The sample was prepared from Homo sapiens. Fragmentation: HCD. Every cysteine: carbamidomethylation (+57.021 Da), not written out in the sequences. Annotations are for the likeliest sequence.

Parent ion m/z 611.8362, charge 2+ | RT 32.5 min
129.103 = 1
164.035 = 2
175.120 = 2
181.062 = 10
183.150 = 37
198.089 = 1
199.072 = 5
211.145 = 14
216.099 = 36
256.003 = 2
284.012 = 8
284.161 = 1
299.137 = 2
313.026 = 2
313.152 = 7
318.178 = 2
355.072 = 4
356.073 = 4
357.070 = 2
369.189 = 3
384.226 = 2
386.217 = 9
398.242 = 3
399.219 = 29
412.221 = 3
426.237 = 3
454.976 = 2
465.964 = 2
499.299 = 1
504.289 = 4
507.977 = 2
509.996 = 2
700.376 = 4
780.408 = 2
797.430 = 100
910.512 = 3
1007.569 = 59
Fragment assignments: y1 (175.120) | int PI-CO (183.150) | b2-H2O (198.089) | b2-NH3 (199.072) | int PI (211.145) | b2 (216.099) | int PSN (299.137) | b3 (313.152) | y3-NH3 (369.189) | y3 (386.217) | a4 (398.242) | y7++ (399.219) | int IPSN (412.221) | b4 (426.237) | y4 (499.299) | y9++ (504.289) | y6 (700.376) | y7-NH3 (780.408) | y7 (797.430) | y8 (910.512) | y9 (1007.569)
Candidates: {"SQPIPSNIPNR": "near certain"}
Mods: none; Formula: C52H87N17O17; Monoisotopic mass: 1221.6466 Da; Precursor error: +9.2 ppm; Protein match: E3 ubiquitin-protein ligase RNF166 (RNF166, Q96A37); Location: 137-147; Neutral mass: 1221.658 Da; Residues whose order the peaks leave open: S1-Q2, S6-N7, P9-N10